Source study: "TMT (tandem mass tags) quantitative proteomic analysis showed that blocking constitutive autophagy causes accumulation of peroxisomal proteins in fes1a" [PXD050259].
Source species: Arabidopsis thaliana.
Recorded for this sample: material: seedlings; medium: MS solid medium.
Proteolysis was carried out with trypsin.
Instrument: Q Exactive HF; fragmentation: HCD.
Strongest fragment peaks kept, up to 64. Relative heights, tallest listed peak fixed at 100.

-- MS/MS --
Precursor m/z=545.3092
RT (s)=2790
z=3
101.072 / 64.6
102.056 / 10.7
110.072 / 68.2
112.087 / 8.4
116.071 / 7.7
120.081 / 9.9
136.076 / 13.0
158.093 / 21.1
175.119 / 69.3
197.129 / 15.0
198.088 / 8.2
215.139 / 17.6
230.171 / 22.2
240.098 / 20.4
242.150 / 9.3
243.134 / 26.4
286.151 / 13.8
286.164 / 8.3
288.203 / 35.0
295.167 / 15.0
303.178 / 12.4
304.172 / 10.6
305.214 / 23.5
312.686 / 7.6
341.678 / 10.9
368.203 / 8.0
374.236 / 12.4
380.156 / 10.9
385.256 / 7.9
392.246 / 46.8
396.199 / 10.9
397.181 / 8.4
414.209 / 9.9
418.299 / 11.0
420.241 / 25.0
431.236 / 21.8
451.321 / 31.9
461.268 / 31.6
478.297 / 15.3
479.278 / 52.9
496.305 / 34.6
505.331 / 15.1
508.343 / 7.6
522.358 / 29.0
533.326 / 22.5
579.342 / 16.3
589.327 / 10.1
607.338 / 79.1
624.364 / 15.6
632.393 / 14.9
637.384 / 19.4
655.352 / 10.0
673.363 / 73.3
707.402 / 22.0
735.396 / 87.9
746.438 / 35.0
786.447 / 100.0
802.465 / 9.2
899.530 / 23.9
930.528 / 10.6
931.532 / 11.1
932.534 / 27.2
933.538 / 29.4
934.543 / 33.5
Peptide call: [+304.2071]-SSQQILEIQQR
Chance of being right: 99%
Modifications: a TMTpro tag on the N-terminus
Chemical formula: C63[13C]7H121N19[15N]2O23
Precursor mass error: -3.8 ppm
Bonds covered: 9 of 10
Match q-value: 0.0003
Ion assignments:
786.447 → y(6)
735.396 → b(4)
607.338 → b(3)
673.363 → y(5)
175.119 → y(1)
101.072 → Imm-Q
479.278 → b(2)
392.246 → b(1)
461.268 → b(2)-H2O
243.134 → internal LE
899.530 → y(7)
305.214 → intact tag
707.402 → a(4)
431.236 → y(3)
158.093 → y(1)-NH3
215.139 → internal LE-CO
579.342 → a(3)
286.151 → y(2)-NH3
303.178 → y(2)
102.056 → Imm-E
589.327 → b(3)-H2O
655.352 → y(5)-H2O
414.209 → y(3)-NH3
242.150 → internal QI
112.087 → Imm-R-NH3